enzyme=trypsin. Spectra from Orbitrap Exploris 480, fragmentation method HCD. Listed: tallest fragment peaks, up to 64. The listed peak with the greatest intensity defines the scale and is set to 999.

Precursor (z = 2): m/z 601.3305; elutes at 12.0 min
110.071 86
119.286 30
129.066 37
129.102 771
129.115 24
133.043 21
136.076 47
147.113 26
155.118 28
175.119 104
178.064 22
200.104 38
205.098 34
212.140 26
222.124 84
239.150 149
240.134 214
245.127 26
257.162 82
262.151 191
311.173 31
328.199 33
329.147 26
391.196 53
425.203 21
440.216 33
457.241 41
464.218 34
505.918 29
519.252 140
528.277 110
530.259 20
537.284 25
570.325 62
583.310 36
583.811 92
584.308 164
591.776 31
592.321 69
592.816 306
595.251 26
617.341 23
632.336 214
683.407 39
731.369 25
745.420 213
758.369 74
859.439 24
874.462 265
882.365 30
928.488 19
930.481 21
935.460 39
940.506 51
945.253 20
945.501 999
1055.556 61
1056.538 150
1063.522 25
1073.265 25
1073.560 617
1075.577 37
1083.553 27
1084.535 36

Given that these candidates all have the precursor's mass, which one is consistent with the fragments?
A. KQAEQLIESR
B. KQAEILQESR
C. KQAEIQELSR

Answer: B
Match counts for b and y ions: 12 for A, 16 for B and 13 for C.

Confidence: confident, 99%
Peak labels:
y_8+: 945.501
y_9+: 1073.560
precursor-NH3++: 592.816
y_7+: 874.462
b_2-NH3+: 240.134
y_5+: 632.336
y_6+: 745.420
y_2+: 262.151
y_9-NH3+: 1056.538
b_2-H2O+: 239.150
y_4+: 519.252
y_9-H2O++: 528.277
y_1+: 175.119
b_2+: 257.162
precursor-H2O++: 592.321
b_5+: 570.325
y_9-H2O+: 1055.556
y_3+: 391.196
b_8+: 940.506
b_4+: 457.241
b_6+: 683.407
internal QA: 200.104
b_4-NH3+: 440.216
b_3+: 328.199
b_3-NH3+: 311.173
y_2-NH3+: 245.127
internal QAE: 329.147
y_9++: 537.284
R immonium: 129.115